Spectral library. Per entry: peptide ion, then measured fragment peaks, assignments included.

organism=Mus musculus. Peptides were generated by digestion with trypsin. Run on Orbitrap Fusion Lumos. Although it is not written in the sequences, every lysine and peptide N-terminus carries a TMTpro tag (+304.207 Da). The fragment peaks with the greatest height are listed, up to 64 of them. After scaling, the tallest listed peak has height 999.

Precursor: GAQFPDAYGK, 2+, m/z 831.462
120.081, 51 immonium F
138.055, 47
175.119, 116
178.308, 47
182.976, 43
230.170, 501
232.177, 122
272.160, 56
284.124, 90 internal PDA
305.215, 292 whole tag
321.211, 43
323.224, 79
341.147, 52
345.225, 55
362.237, 297 b1
387.517, 47
388.288, 96
405.280, 106 a2
433.274, 379 b2
450.299, 86
451.321, 392 y1
508.343, 436 y2
533.338, 208 a3
561.333, 999 b3
616.362, 66
671.406, 260 y3
680.407, 473 a4
708.402, 846 b4
725.360, 46
737.515, 96
742.444, 538 y4
797.390, 52
799.408, 62
813.386, 57
857.469, 104 y5
886.462, 117
890.384, 89
920.482, 464 b6
950.461, 57
954.522, 897 y6
991.523, 190 b7
1005.409, 65
1099.673, 95
1101.592, 210 y7
1118.500, 95
1126.583, 73 a8
1154.582, 182 b8
1211.606, 104 b9
1212.767, 83
1217.560, 92
1229.639, 79
1351.679, 57
1357.715, 66
1358.694, 47
1430.745, 67
1432.747, 92
1483.770, 58
1488.757, 71
1500.771, 115
1501.778, 357
1501.935, 75
1504.979, 79
1507.967, 105
1532.930, 48
ID confidence: confident

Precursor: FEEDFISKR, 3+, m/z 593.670
110.071, 406
112.087, 51 immonium R-NH3
120.080, 379 immonium F
136.075, 99
158.092, 65 y1-NH3
175.118, 580 y1
230.169, 382
232.176, 80
267.162, 85
305.214, 358 whole tag
323.224, 185
388.288, 128
418.297, 73
424.286, 106 a1
451.319, 209
452.282, 317 b1
509.303, 69
523.318, 158
553.330, 48 a2
563.297, 56
581.325, 166 b2
590.394, 62 y2-NH3
634.420, 61
677.425, 329 y3-NH3
694.451, 79 y3
710.367, 113 b3
738.398, 107
770.425, 44
782.465, 45
790.511, 54 y4-NH3
793.468, 99
807.538, 90 y4
809.432, 178
825.393, 838 b4
914.522, 47
944.467, 59 a5
954.604, 999 y5
972.461, 211 b5
977.495, 189
1026.574, 57
1032.592, 69
1069.631, 169 y6
1085.543, 59 b6
1090.579, 119
1186.632, 142
1198.674, 94 y7
1225.648, 71
1253.643, 335
1311.688, 48
1327.715, 110 y8
1386.683, 47
1390.701, 67
1439.703, 53
1440.703, 118
1446.708, 81
1456.716, 154
1457.723, 399
1485.707, 44
1489.704, 45
1519.745, 49
1532.812, 79
1548.824, 97
1600.830, 99
1618.857, 996
ID confidence: confident

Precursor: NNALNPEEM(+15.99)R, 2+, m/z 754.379
110.071, 22
112.086, 28 immonium R-NH3
117.999, 18
124.489, 18
135.875, 18
142.350, 20
156.195, 22
158.092, 24 y1-NH3
158.930, 21
160.668, 21
175.119, 108 y1
181.608, 24
230.170, 85
232.176, 25
258.156, 129 y2-CH4SO
272.171, 81
287.487, 25
303.199, 48
305.214, 111 whole tag
322.155, 49 y2
322.241, 35
323.223, 28
348.220, 53
356.147, 32
387.199, 60 y3-CH4SO
388.289, 35
419.089, 33
419.257, 81 b1
451.319, 32
514.000, 31
533.300, 53 b2
546.840, 28
576.339, 39 a3
604.336, 124 b3
613.292, 99 y5-CH4SO
677.285, 41 y5
686.187, 36
686.368, 35
710.310, 53
713.867, 68
717.421, 125 b4
727.336, 44 y6-CH4SO
738.831, 26
803.471, 51 a5
831.463, 163 b5
840.420, 32 y7-CH4SO
884.985, 30
891.182, 28
911.454, 48 y8-CH4SO
1025.502, 60 y9-CH4SO
1139.549, 43
1184.318, 30
1186.605, 35 b8
1265.597, 54
1269.605, 51
1282.609, 164
1283.614, 354
1315.649, 33
1330.663, 40
1347.620, 36
1352.650, 39
1357.711, 112
1409.807, 37
1443.751, 999
ID confidence: confident

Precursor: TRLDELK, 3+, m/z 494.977
110.071, 286
112.087, 50 immonium R-NH3
120.081, 80
175.119, 152
212.103, 56
230.170, 271
232.177, 67
235.083, 57
252.109, 136
305.215, 261 whole tag
321.209, 52
323.226, 197
347.183, 57
365.194, 124
376.198, 51
388.289, 136
406.263, 66 b1
411.234, 119
451.321, 602 y1
517.306, 91
545.338, 224 b2-NH3
562.364, 79 b2
564.405, 212 y2
589.855, 57
590.357, 124
618.872, 116
629.340, 86
633.351, 90
658.417, 96 b3-NH3
661.393, 238
662.459, 51
675.437, 91 y3-H2O
676.389, 52
684.401, 84
693.448, 234 y3
718.491, 110
764.397, 51
773.449, 156 b4-NH3
790.476, 774 b4
808.473, 65 y4
874.492, 48
890.483, 55
891.523, 70 a5
895.496, 99
902.490, 107 b5-NH3
919.518, 198 b5
977.550, 255
1033.603, 67
1050.614, 260
1090.608, 76
1096.631, 77
1126.625, 49
1144.621, 107
1150.635, 57
1151.645, 129
1160.645, 216
1161.645, 511
1168.663, 327
1185.648, 48
1189.643, 65
1194.651, 107
1251.749, 112
1305.756, 136
1322.782, 999
ID confidence: confident

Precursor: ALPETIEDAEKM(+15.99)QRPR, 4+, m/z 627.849
175.118, 64 y1
187.144, 52
199.107, 38
227.102, 84
230.170, 118
272.171, 132 y2
305.214, 107 whole tag
307.221, 38
310.139, 66 internal PET-H2O
323.224, 85
328.150, 51 internal PET
348.256, 52 a1
376.251, 412 b1
388.288, 60
451.319, 96
461.340, 46 a2
488.331, 40
489.335, 999 b2
711.434, 62
715.429, 278 b4
761.750, 85
765.480, 79
798.467, 109 b5-H2O
816.478, 291 b5
829.484, 43
888.964, 37 y12-NH3++
1071.669, 91 y6-CH4SO
1083.667, 39
1115.636, 40
1157.727, 46
1173.631, 127 b8
1213.683, 64
1222.190, 57
1254.786, 173
1271.748, 437 y8-CH4SO
1335.747, 242 y8
1386.776, 134 y9-CH4SO
1450.770, 83 y9
1497.808, 77
1500.843, 45
1504.848, 38
1562.792, 67 y10-NH3
1579.816, 71 y10
1628.901, 153 y11-CH4SO
1658.970, 109
1712.924, 59
1722.969, 84
1729.949, 169 y12-CH4SO
1793.948, 97 y12
1817.094, 150
1858.992, 64 y13-CH4SO
1881.096, 139
1939.021, 109
1956.043, 527 y14-CH4SO
2020.044, 232 y14
2054.119, 101
2069.123, 81 y15-CH4SO
2188.132, 43
2273.222, 265
2284.238, 282
2331.234, 40
2359.325, 70
2427.364, 130
2444.373, 788
ID confidence: confident

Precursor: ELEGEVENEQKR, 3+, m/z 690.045
175.119, 146 y1
230.170, 267
233.180, 98
244.093, 46
305.214, 157 whole tag
323.224, 86
337.205, 76
348.257, 45
368.243, 63 y3++
376.251, 150
388.288, 98
406.261, 57 a1
434.257, 284 b1
451.319, 110
489.786, 72 y5++
495.324, 71
547.342, 75 b2
657.881, 90
671.360, 51
676.382, 203 b3
733.406, 72 b4
735.477, 58 y3
862.451, 144 b5
882.960, 93
940.510, 54
953.996, 124
961.521, 77 b6
968.999, 62
970.498, 63
978.568, 62 y5
1049.553, 48
1090.569, 121 b7
1107.607, 63 y6
1154.618, 88
1155.622, 236
1157.627, 115
1206.673, 68 y7
1218.626, 60
1219.609, 75
1236.617, 55
1315.758, 999
1333.637, 46 b9
1392.744, 210 y9
1478.751, 49
1480.752, 54
1521.783, 48 y10
1522.784, 118
1634.864, 75 y11
1635.868, 142 y11 isotope
1683.837, 62
1729.819, 88
1735.844, 70
1740.848, 89
1746.847, 173
1754.863, 239
1781.844, 51
1783.838, 49
1788.870, 61
1836.930, 45
1839.956, 108
1890.957, 143
1907.980, 534
1939.576, 46
2051.100, 49
ID confidence: confident